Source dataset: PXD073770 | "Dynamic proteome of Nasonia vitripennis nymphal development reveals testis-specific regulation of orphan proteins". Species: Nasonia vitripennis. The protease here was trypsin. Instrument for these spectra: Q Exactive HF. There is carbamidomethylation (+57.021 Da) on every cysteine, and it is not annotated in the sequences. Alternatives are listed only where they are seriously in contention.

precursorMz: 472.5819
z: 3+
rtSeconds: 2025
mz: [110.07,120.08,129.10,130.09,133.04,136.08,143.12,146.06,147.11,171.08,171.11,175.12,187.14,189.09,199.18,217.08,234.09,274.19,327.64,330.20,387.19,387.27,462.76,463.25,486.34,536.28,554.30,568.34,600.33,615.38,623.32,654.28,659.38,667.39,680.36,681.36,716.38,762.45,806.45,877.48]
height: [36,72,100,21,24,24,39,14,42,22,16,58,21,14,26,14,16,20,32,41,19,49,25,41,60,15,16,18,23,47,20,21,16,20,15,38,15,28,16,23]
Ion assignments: immonium F 120.08, y4 486.34, y1 175.12, y3 387.27, y5 615.38, immonium H 110.07, b6²⁺ 327.64, y6 762.45, y10²⁺ 600.33, y7 877.48, b6 654.28, y2 274.19, y9²⁺ 536.28, b2 217.08, a2 189.09
Leading candidate: TDKGHDFEVIVR
Certainty: high
Next best: none close
Chemical formula: C62H98N18O20
Calculated mass: 1414.7205 Da
Mass error: +2.4 ppm
Bond coverage: 9 of 11
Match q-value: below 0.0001
Protein: Cytoplasmic aconitate hydratase (A0A7M7TAC9)
Observed mass: 1414.724 Da
Stretches of unproven order: T1-D2, G4-H5